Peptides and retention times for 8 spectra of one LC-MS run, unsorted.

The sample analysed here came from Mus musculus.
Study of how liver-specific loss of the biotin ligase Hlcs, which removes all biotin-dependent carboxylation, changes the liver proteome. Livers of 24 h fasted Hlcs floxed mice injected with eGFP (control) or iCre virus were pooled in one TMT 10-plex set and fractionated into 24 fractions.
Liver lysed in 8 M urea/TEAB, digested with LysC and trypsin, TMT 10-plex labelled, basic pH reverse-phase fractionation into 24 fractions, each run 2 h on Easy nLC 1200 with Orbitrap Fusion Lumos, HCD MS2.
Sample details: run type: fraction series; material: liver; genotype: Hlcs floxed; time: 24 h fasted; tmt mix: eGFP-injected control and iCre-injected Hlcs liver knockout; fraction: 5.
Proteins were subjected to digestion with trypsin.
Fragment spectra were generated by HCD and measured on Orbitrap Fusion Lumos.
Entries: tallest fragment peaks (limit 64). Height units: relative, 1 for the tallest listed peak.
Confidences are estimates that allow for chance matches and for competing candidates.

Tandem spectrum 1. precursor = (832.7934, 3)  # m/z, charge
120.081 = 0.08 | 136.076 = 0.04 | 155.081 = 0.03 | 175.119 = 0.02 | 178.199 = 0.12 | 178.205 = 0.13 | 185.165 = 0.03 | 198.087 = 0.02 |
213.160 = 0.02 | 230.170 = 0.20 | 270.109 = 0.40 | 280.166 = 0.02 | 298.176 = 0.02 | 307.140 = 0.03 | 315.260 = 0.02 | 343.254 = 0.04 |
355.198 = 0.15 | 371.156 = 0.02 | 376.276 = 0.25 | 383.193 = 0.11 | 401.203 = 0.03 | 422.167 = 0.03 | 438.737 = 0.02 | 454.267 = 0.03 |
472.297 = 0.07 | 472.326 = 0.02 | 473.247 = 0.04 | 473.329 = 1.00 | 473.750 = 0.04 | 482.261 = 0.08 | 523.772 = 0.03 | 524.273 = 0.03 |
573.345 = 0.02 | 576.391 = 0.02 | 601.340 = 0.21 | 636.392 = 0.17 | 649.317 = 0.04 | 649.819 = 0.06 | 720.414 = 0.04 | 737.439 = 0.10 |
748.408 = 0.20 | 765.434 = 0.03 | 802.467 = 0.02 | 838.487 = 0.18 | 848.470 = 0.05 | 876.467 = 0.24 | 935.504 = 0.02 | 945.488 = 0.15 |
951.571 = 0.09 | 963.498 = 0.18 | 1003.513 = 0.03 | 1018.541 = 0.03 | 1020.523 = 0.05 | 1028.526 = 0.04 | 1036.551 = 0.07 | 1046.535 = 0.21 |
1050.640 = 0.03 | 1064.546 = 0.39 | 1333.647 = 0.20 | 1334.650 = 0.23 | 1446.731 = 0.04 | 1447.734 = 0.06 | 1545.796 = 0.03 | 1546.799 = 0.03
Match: (+229.16)-IEEFQSTPGDIVITTYPK(+229.16)
How sure: very high, 99%
Annotation: 376.276: y1, 473.329: y2, 636.392: y3, 737.439: y4, 838.487: y5, 951.571: y6, 1050.640: y7, 343.254: b1, 472.297: b2, 601.340: b3, 748.408: b4, 876.467: b5, 963.498: b6, 1064.546: b7, 1333.647: b10, 1446.731: b11, 1545.796: b12, 720.414: y4-17, 945.488: b6-18, 1046.535: b7-18, 315.260: a1, 573.345: a3, 848.470: a5, 935.504: a6, 1036.551: a7, 155.081: int PG, 185.165: int IV-28, 213.160: int IV, 270.109: int PGD, 371.156: int TPGD, 383.193: int PGDI, 482.261: int PGDIV, 120.081: imm(F), 136.076: imm(Y), 230.170: intact tag, 1334.650: b10 M+1, 1447.734: b11 M+1, 1546.799: b12 M+1
RT (min): 65.9

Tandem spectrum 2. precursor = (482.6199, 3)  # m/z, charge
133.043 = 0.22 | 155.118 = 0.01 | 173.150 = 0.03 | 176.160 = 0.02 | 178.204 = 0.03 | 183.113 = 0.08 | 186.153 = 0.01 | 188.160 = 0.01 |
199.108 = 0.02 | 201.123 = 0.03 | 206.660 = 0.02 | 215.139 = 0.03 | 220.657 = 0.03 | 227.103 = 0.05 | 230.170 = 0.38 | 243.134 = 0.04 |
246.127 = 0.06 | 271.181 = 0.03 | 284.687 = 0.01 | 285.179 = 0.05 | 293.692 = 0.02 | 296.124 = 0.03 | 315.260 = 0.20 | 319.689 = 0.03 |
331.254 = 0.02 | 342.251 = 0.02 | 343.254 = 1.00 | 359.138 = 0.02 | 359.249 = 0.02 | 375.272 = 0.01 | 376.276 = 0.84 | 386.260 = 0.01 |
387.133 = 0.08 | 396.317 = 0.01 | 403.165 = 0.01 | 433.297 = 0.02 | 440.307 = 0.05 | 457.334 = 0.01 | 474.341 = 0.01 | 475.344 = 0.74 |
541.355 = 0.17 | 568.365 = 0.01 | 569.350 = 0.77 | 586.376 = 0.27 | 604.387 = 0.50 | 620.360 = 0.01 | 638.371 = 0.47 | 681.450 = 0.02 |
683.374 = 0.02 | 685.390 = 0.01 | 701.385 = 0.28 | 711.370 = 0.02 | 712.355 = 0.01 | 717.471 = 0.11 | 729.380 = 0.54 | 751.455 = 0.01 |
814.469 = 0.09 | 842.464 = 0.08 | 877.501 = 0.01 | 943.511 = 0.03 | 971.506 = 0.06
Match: (+229.16)-LPEC(+57.02)LEVK(+229.16)
How sure: very high, 99%
Annotation: 376.276: y1, 475.344: y2, 604.387: y3, 717.471: y4, 877.501: y5, 343.254: b1, 440.307: b2, 569.350: b3, 729.380: b4, 842.464: b5, 971.506: b6, 359.249: y1-17, 457.334: y2-18, 586.376: y3-18, 293.692: y3-18^2+, 711.370: b4-18, 315.260: a1, 541.355: a3, 701.385: a4, 814.469: a5, 943.511: a6, 199.108: int PE-28, 215.139: int LE-28, 227.103: int PE, 243.134: int LE, 387.133: int PEC(+57.02), 403.165: int EC(+57.02)L, 133.043: imm(C(cam)), 230.170: intact tag
RT (min): 58.8

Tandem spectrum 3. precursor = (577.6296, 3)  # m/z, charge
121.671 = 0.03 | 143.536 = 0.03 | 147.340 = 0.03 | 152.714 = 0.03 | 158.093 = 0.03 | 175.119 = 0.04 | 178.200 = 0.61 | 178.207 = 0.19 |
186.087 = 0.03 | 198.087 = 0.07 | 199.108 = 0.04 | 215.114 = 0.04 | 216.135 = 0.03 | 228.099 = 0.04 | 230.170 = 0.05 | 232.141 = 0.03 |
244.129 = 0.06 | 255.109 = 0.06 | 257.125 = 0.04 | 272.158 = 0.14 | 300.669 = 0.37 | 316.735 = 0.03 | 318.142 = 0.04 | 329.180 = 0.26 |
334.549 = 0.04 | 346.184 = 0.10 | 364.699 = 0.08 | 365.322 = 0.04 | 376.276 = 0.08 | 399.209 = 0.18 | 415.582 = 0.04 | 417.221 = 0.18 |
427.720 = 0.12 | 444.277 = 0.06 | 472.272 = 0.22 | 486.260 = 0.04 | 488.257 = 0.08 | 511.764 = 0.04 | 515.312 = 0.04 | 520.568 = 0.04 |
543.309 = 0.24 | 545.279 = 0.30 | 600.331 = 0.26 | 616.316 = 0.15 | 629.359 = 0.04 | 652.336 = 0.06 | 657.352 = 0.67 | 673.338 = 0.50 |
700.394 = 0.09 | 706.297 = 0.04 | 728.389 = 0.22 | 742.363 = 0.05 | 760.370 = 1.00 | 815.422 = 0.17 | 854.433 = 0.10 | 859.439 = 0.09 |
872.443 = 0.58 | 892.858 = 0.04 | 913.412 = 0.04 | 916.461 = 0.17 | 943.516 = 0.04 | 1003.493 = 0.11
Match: (+229.16)-GGGAAGGASGVSGAGAAGGGR
How sure: very high, 99%
Annotation: 175.119: y1, 232.141: y2, 346.184: y4, 417.221: y5, 488.257: y6, 545.279: y7, 616.316: y8, 673.338: y9, 760.370: y10, 859.439: y11, 916.461: y12, 1003.493: y13, 472.272: b4, 543.309: b5, 600.331: b6, 657.352: b7, 728.389: b8, 815.422: b9, 872.443: b10, 158.093: y1-17, 215.114: y2-17, 742.363: y10-18, 854.433: b10-18, 444.277: a4, 515.312: a5, 629.359: a7, 700.394: a8, 186.087: int GGA, 244.129: int SGV, 257.125: int GGAA, 230.170: intact tag
RT (min): 19.7

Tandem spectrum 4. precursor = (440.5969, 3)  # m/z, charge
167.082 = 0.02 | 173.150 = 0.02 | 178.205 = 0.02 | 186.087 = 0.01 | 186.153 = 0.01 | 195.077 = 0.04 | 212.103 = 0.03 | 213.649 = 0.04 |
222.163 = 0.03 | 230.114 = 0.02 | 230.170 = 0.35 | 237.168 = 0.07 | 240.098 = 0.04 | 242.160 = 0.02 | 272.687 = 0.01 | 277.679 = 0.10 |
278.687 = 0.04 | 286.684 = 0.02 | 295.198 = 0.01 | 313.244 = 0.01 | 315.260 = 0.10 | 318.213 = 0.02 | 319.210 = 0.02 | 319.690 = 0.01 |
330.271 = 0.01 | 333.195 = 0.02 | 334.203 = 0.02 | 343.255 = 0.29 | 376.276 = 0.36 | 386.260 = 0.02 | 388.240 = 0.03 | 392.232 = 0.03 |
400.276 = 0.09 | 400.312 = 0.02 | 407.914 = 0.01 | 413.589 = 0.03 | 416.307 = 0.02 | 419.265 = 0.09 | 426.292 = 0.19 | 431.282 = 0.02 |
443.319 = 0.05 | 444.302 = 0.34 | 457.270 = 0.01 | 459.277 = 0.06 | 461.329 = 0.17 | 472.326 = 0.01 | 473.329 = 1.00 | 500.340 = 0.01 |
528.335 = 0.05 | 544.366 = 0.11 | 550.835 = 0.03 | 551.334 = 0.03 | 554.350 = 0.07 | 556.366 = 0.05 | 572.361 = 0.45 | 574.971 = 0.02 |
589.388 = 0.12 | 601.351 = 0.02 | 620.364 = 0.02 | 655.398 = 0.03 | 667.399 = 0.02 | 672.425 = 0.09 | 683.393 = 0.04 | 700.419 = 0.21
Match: (+229.16)-ITQQM(+15.99)PK(+229.16)
How sure: very high, 99%
Annotation: 376.276: y1, 473.329: y2, 237.168: y2^2+, 620.364: y3, 343.255: b1, 444.302: b2, 572.361: b3, 700.419: b4, 556.366: y3-64, 426.292: b2-18, 554.350: b3-18, 683.393: b4-17, 315.260: a1, 416.307: a2, 544.366: a3, 672.425: a4, 419.265: p-64^3+, 212.103: int TQ-18, 230.114: int TQ, 230.170: intact tag
RT (min): 28.9

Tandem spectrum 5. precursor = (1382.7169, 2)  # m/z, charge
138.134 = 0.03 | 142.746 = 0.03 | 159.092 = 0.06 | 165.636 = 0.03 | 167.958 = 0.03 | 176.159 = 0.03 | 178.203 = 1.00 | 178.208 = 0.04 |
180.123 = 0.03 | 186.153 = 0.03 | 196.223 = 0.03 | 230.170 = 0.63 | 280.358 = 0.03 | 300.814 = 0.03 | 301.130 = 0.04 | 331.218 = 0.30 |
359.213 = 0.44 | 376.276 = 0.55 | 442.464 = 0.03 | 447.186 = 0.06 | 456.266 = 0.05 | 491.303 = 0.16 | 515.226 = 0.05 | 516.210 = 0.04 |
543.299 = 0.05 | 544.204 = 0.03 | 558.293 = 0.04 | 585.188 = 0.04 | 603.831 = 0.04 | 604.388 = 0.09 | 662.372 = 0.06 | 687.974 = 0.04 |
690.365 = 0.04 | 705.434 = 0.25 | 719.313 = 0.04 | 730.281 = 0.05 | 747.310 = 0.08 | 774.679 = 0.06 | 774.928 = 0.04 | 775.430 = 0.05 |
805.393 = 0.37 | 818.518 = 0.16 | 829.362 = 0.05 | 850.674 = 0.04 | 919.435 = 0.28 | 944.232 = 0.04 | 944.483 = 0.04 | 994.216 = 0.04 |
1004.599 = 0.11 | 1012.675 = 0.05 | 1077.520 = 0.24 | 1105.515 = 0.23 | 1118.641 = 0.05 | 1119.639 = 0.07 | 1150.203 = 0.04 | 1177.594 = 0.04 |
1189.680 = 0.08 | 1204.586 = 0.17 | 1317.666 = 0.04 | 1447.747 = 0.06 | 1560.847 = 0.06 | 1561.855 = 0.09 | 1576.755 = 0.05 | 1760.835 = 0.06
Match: (+229.16)-EPSFDNWVIEEANWLTLDK(+229.16)
How sure: very high, 99%
Annotation: 376.276: y1, 491.303: y2, 604.388: y3, 705.434: y4, 818.518: y5, 1004.599: y6, 1118.641: y7, 1189.680: y8, 1560.847: y11, 359.213: b1, 456.266: b2, 543.299: b3, 690.365: b4, 805.393: b5, 919.435: b6, 1105.515: b7, 1204.586: b8, 1317.666: b9, 1760.835: b13, 331.218: a1, 662.372: a4, 1077.520: a7, 301.130: int NW, 447.186: int PSFD, 515.226: int DNWV, 747.310: int PSFDNW, 159.092: imm(W), 230.170: intact tag, 1119.639: y7 M+1, 1561.855: y11 M+1
RT (min): 81.4

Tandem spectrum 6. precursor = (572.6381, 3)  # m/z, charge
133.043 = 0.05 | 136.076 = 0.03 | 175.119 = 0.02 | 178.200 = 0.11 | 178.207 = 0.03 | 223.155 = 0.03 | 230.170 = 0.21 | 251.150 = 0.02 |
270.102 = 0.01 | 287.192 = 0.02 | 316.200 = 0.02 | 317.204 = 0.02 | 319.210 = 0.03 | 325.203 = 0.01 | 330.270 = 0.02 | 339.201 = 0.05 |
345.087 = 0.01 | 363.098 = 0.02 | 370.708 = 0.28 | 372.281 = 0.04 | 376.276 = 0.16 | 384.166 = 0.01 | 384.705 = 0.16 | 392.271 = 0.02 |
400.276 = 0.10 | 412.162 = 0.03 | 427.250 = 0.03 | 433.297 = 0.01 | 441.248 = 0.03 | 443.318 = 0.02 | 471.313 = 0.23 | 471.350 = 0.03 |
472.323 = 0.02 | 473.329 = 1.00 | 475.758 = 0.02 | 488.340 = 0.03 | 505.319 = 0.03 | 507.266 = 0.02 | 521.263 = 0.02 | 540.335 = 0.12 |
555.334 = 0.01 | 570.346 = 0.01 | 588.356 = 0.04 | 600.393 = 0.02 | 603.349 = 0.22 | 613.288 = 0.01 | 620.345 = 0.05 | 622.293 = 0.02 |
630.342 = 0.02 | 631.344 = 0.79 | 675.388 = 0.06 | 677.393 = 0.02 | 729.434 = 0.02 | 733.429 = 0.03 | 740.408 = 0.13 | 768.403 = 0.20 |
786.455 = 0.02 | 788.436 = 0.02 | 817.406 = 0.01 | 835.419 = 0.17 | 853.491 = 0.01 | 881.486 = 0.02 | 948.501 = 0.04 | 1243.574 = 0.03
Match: (+229.16)-GIAC(+57.02)HIC(+57.02)SDPK(+229.16)
How sure: very high, 99%
Annotation: 376.276: y1, 473.329: y2, 588.356: y3, 675.388: y4, 835.419: y5, 948.501: y6, 287.192: b1, 400.276: b2, 471.313: b3, 631.344: b4, 768.403: b5, 384.705: b5^2+, 881.486: b6, 441.248: b6^2+, 521.263: b7^2+, 1243.574: b9, 622.293: b9^2+, 570.346: y3-18, 817.406: y5-18, 613.288: b9-18^2+, 372.281: a2, 443.318: a3, 603.349: a4, 740.408: a5, 853.491: a6, 223.155: int HI-28, 251.150: int HI, 345.087: int C(+57.02)SD-18, 363.098: int C(+57.02)SD, 133.043: imm(C(cam)), 230.170: intact tag
RT (min): 36.4

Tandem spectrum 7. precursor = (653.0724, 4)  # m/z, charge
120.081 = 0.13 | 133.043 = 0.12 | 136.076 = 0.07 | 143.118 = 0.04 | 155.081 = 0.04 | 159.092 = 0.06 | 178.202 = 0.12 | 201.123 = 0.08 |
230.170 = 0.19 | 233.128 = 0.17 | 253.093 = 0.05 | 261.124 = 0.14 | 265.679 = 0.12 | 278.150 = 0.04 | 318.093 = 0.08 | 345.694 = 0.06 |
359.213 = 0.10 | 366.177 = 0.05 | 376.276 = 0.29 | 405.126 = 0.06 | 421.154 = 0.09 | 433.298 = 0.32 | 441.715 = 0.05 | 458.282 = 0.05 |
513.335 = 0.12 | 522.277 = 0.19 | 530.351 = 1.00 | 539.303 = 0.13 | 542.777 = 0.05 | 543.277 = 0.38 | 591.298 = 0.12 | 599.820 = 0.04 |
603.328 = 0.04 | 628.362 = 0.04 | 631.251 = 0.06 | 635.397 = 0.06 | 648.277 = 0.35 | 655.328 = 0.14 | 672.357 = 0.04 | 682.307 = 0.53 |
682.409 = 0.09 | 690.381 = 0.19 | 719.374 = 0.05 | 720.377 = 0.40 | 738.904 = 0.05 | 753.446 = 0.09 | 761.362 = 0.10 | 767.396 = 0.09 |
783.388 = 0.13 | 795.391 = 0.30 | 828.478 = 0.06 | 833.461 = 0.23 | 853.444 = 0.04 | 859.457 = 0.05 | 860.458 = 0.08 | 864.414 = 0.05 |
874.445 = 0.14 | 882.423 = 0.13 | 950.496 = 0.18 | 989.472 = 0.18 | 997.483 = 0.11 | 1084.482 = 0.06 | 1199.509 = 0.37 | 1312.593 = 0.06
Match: (+229.16)-EYC(+57.02)ISSDDLFSLPYC(+57.02)PGK(+229.16)
How sure: very high, 99%
Annotation: 376.276: y1, 433.298: y2, 530.351: y3, 265.679: y3^2+, 690.381: y4, 345.694: y4^2+, 853.444: y5, 950.496: y6, 359.213: b1, 522.277: b2, 682.307: b3, 795.391: b4, 882.423: b5, 1084.482: b7, 1199.509: b8, 1312.593: b9, 767.396: a4, 155.081: int PG, 201.123: int IS, 233.128: int PY-28, 261.124: int PY, 318.093: int SDD, 405.126: int SSDD, 421.154: int PYC(+57.02), 120.081: imm(F), 133.043: imm(C(cam)), 136.076: imm(Y), 230.170: intact tag
Likely interfering peptide: (+229.16)-IDFDLHDLIPSC(+57.02)ER/3 at m/z 653.67, with 458.282: b2, 648.277: y5, 720.377: b4, 761.362: y6, 833.461: b5, 874.445: y7, 989.472: y8
RT (min): 69.9

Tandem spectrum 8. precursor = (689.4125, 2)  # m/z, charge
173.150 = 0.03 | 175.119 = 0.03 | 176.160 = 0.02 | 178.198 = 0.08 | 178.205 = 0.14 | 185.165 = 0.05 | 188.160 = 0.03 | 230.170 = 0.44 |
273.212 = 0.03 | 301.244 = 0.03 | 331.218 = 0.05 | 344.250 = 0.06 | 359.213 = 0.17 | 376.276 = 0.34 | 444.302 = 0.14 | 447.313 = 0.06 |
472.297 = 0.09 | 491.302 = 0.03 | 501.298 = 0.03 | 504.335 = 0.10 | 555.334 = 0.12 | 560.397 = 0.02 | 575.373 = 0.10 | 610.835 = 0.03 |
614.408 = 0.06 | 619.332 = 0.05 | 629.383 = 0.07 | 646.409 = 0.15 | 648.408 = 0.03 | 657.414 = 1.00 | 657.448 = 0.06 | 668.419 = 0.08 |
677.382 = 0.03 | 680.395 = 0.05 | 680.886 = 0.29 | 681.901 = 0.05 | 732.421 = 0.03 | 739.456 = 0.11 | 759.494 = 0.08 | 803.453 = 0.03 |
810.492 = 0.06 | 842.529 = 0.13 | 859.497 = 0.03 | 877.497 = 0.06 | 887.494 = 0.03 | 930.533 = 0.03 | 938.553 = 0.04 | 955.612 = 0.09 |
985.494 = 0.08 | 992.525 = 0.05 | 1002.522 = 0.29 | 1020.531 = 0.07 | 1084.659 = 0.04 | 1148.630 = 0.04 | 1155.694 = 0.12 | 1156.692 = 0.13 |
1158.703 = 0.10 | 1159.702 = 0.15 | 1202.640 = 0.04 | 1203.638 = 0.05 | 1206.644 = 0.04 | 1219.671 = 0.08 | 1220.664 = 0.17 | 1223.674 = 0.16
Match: (+229.16)-EIM(+15.99)IAAQK(+229.16)
How sure: very high, 99%
Annotation: 376.276: y1, 504.335: y2, 575.373: y3, 646.409: y4, 759.494: y5, 359.213: b1, 472.297: b2, 619.332: b3, 732.421: b4, 803.453: b5, 629.383: y4-17, 842.529: y6-64, 955.612: y7-64, 555.334: b3-64, 668.419: b4-64, 739.456: b5-64, 810.492: b6-64, 938.553: b7-64, 331.218: a1, 444.302: a2, 657.414: p-64^2+, 230.170: intact tag
RT (min): 46.9